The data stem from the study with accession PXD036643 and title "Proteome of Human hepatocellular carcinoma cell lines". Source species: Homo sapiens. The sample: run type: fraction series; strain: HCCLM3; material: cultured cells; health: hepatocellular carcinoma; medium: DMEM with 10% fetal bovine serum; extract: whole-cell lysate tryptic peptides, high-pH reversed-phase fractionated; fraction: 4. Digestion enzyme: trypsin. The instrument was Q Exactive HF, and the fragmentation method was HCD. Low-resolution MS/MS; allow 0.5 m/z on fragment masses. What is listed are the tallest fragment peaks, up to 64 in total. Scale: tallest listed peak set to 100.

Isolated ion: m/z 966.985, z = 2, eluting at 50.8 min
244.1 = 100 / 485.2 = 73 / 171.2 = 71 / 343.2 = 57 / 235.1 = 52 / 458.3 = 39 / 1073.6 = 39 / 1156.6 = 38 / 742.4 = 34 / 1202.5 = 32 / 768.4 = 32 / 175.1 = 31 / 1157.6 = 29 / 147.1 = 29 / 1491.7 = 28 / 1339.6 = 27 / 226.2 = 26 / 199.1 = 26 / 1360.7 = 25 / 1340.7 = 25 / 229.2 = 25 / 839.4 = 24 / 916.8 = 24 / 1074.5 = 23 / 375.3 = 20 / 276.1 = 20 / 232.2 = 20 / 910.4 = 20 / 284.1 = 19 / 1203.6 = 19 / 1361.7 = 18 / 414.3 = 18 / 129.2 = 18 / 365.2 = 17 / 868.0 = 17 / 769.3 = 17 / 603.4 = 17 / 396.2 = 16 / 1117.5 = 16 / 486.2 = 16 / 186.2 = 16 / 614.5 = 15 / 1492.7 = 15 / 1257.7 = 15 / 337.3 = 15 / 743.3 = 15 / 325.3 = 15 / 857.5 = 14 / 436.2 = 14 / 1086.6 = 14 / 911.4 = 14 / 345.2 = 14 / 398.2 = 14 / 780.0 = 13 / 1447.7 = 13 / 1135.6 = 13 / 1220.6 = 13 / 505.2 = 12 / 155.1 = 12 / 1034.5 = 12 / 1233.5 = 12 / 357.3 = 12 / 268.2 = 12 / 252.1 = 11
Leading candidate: LDNVPHTPSSYIETLPK, carrying a sodium ion in place of a proton (+21.982 Da) at an undetermined site (strong)
Organism: Homo sapiens | Measured neutral mass: 1931.955 Da
Peak annotations: 244.1 y2; 343.2 b3; 458.3 y4; 1156.6 y10; 1157.6 y10 isotope; 147.1 y1; 1491.7 y13; 226.2 y2-18; 229.2 b2; 910.4 y16^2+; 1492.7 y13 isotope; 1257.7 y11; 325.3 b3-18; 1447.7 a13; 357.3 y3